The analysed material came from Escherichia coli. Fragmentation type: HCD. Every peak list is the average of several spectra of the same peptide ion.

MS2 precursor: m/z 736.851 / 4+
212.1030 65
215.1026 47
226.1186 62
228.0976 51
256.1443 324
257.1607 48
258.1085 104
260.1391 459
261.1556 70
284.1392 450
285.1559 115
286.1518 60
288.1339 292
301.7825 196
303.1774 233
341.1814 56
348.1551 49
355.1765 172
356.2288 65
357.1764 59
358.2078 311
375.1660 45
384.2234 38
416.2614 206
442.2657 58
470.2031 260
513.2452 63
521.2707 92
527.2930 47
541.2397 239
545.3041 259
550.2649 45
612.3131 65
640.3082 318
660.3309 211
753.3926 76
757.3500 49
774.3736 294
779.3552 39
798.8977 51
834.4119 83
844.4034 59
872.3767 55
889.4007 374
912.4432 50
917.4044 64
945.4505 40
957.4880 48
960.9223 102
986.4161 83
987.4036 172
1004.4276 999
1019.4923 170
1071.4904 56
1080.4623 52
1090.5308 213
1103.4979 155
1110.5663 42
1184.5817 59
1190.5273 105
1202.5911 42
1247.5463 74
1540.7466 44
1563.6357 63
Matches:
  PWADAVISNRPFAGNTGSVDDNDEIQR	very strong, 99%
PTMs: none | Chemical formula: C125H190N38O45 | Share of listed intensity explained: 66% | Source protein: Putative acyl-CoA thioester hydrolase YbhC (ybhC, P46130) | Order not fixed by the main ion series: P1-W2, S8-R10, P11-N15, Q26-R27
Fragment annotation:
m/z 303.1774: y2 +QR
m/z 416.2614: y3 +I
m/z 545.3041: y4 +E
m/z 660.3309: y5 +D
m/z 774.3736: y6 +N
m/z 889.4007: y7 +D
m/z 1004.4276: y8 +D
m/z 1103.4979: y9 +V
m/z 1190.5273: y10 +S
m/z 1247.5463: y11 +G
m/z 284.1392: b2 +PW
m/z 355.1765: b3 +A
m/z 470.2031: b4 +D
m/z 541.2397: b5 +A
m/z 640.3082: b6 +V
m/z 753.3926: b7 +I
m/z 1110.5663: b10 +SNR
m/z 798.8977: b15++
m/z 286.1518: y2-NH3
m/z 527.2930: y4-H2O
m/z 757.3500: y6-NH3
m/z 872.3767: y7-NH3
m/z 986.4161: y8-H2O
m/z 987.4036: y8-NH3
m/z 912.4432: b18-H2O++
m/z 1019.4923: b20-H2O++
m/z 256.1443: a2
m/z 513.2452: a5
m/z 612.3131: a6
m/z 215.1026: int. VD
m/z 258.1085: int. ADA
m/z 357.1764: int. ADAV